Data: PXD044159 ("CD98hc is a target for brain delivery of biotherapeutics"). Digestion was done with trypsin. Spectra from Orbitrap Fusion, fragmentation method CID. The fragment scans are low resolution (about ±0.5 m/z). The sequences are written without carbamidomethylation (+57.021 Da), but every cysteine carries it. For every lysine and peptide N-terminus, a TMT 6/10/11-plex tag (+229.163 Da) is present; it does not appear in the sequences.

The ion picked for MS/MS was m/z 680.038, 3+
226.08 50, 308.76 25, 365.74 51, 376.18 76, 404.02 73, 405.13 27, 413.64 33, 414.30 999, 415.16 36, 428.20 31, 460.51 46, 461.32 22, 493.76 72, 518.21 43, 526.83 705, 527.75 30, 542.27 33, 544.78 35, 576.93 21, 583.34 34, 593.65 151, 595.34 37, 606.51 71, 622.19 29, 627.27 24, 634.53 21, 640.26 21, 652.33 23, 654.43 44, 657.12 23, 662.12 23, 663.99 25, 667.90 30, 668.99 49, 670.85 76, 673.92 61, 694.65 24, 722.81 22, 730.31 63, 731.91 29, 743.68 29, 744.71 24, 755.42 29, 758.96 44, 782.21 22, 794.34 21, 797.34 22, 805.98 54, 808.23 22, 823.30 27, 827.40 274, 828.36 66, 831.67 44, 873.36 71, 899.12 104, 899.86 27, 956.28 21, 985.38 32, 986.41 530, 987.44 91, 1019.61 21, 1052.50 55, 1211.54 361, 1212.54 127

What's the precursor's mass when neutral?
2037.092 Da; that is (m/z − 1.00728) times 3.

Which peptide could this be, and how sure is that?
FDFSFLPQPPQEK
Match confidence: 99%

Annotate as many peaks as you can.
376.18 [y1], 414.30 [y5 2+], 493.76 [b6 2+], 526.83 [y7 2+], 542.27 [b7 2+], 583.34 [y8 2+], 730.31 [y4], 827.40 [y5], 828.36 [y5 isotope], 873.36 [b5], 986.41 [b6], 987.44 [b6 isotope], 1052.50 [y7], 1211.54 [b8], 1212.54 [b8 isotope]

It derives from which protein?
Collagen alpha-1(I) chain (COL1A1, P02452), residues 1196 to 1208.